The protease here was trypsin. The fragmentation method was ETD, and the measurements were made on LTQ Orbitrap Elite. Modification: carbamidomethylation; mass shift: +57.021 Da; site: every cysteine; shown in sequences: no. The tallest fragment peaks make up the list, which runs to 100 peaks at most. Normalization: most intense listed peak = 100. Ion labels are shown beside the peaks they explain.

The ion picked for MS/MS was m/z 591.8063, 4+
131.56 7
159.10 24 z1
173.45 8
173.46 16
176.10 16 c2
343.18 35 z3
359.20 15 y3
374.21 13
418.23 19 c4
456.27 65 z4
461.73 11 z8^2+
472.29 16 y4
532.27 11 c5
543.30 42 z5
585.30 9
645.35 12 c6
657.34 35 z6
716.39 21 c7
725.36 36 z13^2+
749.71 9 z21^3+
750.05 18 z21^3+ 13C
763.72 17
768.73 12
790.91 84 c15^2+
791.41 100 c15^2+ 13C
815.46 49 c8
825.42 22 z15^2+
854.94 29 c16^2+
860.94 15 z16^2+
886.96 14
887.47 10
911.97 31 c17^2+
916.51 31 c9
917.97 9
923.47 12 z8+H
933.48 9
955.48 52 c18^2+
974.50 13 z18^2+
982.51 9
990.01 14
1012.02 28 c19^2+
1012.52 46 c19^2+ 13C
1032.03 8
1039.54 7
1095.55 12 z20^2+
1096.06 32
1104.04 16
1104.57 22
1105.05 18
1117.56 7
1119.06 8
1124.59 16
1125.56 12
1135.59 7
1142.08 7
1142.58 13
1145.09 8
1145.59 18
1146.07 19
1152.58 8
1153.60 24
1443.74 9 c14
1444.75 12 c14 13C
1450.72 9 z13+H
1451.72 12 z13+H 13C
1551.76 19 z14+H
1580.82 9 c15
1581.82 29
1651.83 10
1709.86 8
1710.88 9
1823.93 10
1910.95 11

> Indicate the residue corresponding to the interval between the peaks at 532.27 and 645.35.
The residue matching the gap of 113.08 is leucine or isoleucine (L/I), residue mass 113.08.

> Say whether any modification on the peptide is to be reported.
No modifications to list.

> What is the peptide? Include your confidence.
TGEINIAVTSGHVFHQNSLSPR (confidence 99%)

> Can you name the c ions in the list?
c2, c4, c5, c6, c7, c8, c9, c14, c15, c16, c17, c18 and c19.

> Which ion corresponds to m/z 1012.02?
The peak at m/z 1012.02 comes from c19^2+, that is, the first 19 residues (TGEINIAVTSGHVFHQNSL), charge 2+.

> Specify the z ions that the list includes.
z1, z3, z4, z5, z6, z8, z13, z15, z16, z18, z20 and z21.

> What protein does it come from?
E3 ubiquitin-protein ligase RNF130 (Rnf130, A0A571BES6), residues 375 to 396.